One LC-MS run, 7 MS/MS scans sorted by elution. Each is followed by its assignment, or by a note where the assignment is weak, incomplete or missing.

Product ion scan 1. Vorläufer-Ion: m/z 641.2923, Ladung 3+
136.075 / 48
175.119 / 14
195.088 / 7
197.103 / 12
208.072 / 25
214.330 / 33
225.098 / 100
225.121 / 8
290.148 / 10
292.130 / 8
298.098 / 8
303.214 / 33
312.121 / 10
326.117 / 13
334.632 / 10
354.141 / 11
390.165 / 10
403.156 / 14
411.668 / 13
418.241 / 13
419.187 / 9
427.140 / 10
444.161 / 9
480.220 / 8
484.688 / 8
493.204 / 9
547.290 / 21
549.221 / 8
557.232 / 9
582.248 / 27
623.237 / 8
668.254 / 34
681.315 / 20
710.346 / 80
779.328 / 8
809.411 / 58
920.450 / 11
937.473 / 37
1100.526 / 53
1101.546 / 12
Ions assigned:
136.075: imm. Y
197.103: a2
225.098: b2
292.130: YQ internal
298.098: C[Carbamidomethyl]H internal
303.214: y2
326.117: b5^2
354.141: b3
403.156: b6-NH3^2
411.668: b6^2
418.241: y3
427.140: HEC[Carbamidomethyl] internal
484.688: b7-NH3^2
493.204: b7^2
547.290: y4
557.232: b8^2
710.346: y5
809.411: y6
920.450: y7-NH3
937.473: y7
1100.526: y8
Leading candidate: SHEC[Carbamidomethyl]HK[Carbamyl]YQVYEDRK
ID confidence: 0.90

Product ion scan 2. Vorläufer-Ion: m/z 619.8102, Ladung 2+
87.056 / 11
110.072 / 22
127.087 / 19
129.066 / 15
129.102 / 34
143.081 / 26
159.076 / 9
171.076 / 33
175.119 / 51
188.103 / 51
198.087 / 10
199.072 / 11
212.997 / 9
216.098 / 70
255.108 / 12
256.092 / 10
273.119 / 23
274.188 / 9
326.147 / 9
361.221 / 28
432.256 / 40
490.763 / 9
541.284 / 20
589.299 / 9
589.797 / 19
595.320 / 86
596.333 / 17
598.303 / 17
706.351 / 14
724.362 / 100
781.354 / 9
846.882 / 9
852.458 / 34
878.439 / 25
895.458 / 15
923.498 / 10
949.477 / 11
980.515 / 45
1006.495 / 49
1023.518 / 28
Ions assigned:
87.056: a1
129.066: GA internal
159.076: TG internal
175.119: y1
188.103: a2
198.087: b2-H2O
199.072: b2-NH3
216.098: b2
255.108: b3-H2O
256.092: b3-NH3
273.119: b3
274.188: y2
326.147: b4-H2O
361.221: y3
432.256: y4
595.320: y5
706.351: y6-H2O
724.362: y6
878.439: y7-NH3
895.458: y7
949.477: y8-NH3
1006.495: y9-NH3
1023.518: y9
Leading candidate: NTGAK[Carbamyl]EYASVR
ID confidence: 0.90

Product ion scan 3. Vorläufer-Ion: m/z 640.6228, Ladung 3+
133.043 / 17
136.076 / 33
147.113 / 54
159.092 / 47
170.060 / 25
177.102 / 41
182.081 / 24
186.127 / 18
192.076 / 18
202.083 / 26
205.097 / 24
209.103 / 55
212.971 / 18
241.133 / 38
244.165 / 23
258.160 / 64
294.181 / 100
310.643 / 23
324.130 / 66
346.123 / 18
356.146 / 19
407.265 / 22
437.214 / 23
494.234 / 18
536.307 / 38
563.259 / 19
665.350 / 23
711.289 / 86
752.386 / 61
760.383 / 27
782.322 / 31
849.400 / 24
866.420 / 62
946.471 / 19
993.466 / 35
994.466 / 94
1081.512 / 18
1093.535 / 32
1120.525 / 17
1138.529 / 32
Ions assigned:
133.043: imm. C(cam)
147.113: y1
202.083: NS internal
209.103: b2
294.181: y2
324.130: b3
346.123: SEE internal
356.146: b7^2
407.265: y3
437.214: b4
494.234: b5
536.307: y4
665.350: y5
711.289: b7
752.386: y6
782.322: b8
849.400: y7-NH3
866.420: y7
1081.512: y10
1120.525: y11-H2O
1138.529: y11
Leading candidate: AHDLGC[Carbamidomethyl]GAGGGTNSEEIFK
ID confidence: 0.99

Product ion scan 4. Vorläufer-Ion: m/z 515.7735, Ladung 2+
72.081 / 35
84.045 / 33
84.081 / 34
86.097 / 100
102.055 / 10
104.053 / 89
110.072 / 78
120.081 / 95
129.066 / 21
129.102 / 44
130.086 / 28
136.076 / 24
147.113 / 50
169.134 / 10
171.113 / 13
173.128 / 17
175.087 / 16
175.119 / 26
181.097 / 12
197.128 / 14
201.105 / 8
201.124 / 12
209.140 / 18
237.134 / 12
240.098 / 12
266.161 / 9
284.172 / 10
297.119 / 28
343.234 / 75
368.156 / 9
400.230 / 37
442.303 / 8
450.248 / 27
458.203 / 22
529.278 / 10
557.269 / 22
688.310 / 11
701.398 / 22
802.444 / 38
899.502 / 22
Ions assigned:
72.081: imm. V
84.081: imm. K-NH3
104.053: imm. M
129.102: y1-H2O
130.086: y1-NH3
147.113: y1
201.105: a2
343.234: y3
442.303: y4
450.248: y8^2
458.203: PTGW[Oxidation] internal
557.269: PTGW[Oxidation]V internal
688.310: b6
701.398: y6
802.444: y7
899.502: y8
Leading candidate: MPTGW[Oxidation]VPVK
ID confidence: 0.75

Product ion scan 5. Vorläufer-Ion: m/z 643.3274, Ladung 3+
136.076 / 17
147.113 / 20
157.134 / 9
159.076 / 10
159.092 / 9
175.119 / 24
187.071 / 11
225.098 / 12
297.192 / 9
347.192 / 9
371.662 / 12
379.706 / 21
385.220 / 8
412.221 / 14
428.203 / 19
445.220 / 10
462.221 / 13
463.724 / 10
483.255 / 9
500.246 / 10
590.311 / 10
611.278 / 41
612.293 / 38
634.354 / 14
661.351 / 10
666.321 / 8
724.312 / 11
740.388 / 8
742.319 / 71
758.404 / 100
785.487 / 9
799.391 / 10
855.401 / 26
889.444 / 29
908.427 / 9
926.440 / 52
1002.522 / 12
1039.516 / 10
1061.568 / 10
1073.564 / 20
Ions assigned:
147.113: y1
159.076: DA-CO internal
187.071: DA internal
225.098: b2
297.192: PAK internal
347.192: y3
371.662: b7^2
379.706: y7^2
412.221: PAKD internal
428.203: b8^2
445.220: y8^2
462.221: y4
463.724: b9^2
483.255: PAKDA internal
590.311: y5
611.278: b6
661.351: y6
724.312: b7-H2O
740.388: y7-H2O
742.319: b7
758.404: y7
855.401: b8
889.444: y8
908.427: b9-H2O
926.440: b9
1002.522: y9
1039.516: b10
1073.564: y10
Leading candidate: HSSVEAMLAIMPAKDAEK
ID confidence: 0.75

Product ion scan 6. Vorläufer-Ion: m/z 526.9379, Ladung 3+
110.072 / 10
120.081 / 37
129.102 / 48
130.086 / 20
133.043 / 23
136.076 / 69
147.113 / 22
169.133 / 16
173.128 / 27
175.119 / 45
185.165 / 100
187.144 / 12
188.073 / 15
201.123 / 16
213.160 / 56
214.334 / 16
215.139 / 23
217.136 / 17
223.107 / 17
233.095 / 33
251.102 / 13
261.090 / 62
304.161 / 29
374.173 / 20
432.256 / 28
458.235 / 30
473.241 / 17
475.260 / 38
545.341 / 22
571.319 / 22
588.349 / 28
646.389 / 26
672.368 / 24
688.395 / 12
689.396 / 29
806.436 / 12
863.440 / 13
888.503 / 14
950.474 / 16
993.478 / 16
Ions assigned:
133.043: imm. C(cam)
175.119: y1
185.165: a2
213.160: b2
304.161: y2
374.173: LME internal
458.235: y3-NH3
473.241: b4
475.260: y3
571.319: y4-NH3
588.349: y4
672.368: y5-NH3
689.396: y5
993.478: y8
Leading candidate: VLMELSGC[Carbamidomethyl]TLK[Carbamyl]ER
ID confidence: 0.90

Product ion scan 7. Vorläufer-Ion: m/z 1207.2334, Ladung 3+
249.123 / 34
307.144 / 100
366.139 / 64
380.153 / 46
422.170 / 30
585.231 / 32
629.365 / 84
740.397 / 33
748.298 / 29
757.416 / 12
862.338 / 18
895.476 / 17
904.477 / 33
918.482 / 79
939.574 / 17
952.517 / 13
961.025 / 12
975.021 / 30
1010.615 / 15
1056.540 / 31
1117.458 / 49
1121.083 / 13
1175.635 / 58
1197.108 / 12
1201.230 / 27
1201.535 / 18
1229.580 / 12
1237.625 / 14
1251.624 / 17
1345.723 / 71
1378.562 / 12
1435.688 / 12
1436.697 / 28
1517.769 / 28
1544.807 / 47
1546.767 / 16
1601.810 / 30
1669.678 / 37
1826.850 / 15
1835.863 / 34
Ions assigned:
307.144: y2
366.139: y5-NH3^2
422.170: y3
585.231: y4
748.298: y5
862.338: y6
918.482: b18^2
939.574: b9
975.021: b19^2
1010.615: b10
1056.540: b20^2
1117.458: y9
1345.723: b13
1378.562: y11
1435.688: b27^2
1544.807: b15
1669.678: y13
Leading candidate: RPFGVGLLVAGYDAQGPHIYQTC[Carbamidomethyl]PSANYYDC[Carbamidomethyl]K as its M+2 isotope
ID confidence: 0.45
Competing matches: RPFGVGLLVAGYDAQGPHIYQ[Deamidated]TC[Carbamidomethyl]PSANYYDC[Carbamidomethyl]K as its M+1 isotope (prob. 0.40)
Either deamidation, or the instrument picked a heavier isotope.

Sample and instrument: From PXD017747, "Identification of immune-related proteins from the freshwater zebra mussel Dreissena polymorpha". The sample analysed here came from Dreissena polymorpha. The proteins had been digested by trypsin. Mass spectrometer: Q Exactive HF.